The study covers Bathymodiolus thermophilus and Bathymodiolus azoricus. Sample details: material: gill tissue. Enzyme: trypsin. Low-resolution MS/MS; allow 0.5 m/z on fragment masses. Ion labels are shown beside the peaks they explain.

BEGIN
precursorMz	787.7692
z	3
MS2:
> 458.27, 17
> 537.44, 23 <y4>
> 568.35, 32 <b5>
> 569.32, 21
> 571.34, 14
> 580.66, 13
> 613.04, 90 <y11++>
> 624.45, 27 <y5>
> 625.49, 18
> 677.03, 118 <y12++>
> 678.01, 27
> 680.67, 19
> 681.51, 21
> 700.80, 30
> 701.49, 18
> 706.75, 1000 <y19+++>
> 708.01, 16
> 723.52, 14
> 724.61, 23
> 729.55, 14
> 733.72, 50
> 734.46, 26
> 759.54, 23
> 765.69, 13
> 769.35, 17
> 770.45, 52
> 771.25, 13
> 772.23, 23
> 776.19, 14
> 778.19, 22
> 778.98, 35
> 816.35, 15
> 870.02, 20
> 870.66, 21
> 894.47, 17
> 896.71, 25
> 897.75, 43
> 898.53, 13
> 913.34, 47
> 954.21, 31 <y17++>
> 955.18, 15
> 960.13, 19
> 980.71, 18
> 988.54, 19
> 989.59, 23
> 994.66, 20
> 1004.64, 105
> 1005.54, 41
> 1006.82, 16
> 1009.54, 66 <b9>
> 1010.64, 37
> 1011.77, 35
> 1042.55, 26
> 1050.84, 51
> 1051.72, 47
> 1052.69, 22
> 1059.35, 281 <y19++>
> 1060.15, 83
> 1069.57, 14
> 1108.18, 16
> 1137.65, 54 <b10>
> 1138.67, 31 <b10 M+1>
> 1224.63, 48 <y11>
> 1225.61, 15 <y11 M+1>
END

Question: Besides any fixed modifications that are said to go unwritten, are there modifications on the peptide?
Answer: Yes, modified as follows: oxidation on M15.

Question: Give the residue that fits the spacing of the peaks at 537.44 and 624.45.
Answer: The observed gap, 87.01, agrees with the residue mass of serine (S), 87.03.

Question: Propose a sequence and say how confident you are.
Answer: MLPIITNLIKPDAAM[+15.9949]VSYINK 99%

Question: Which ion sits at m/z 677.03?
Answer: Identity of m/z 677.03: y12++ - the last 12 residues (KPDAAMVSYINK), charge 2+.